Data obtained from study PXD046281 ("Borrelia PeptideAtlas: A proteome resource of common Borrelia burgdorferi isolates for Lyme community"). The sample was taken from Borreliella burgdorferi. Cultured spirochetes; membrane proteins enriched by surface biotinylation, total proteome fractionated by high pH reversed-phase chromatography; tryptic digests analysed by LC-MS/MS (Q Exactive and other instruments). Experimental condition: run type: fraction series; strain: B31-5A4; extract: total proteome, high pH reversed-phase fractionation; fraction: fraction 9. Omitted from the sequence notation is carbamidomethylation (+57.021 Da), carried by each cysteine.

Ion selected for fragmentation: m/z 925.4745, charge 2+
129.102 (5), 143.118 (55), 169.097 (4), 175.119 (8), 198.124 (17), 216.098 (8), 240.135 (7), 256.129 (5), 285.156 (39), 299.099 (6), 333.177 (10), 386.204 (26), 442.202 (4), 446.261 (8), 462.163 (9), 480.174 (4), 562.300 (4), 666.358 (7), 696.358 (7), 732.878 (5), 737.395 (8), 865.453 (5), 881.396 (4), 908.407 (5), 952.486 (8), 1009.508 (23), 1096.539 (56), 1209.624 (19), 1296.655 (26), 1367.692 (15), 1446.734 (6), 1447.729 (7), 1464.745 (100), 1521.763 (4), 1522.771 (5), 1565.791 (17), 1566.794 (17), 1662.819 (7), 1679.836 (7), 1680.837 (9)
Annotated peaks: no assignments
Candidates: no reliable match
Precursor neutral mass: 1848.934 Da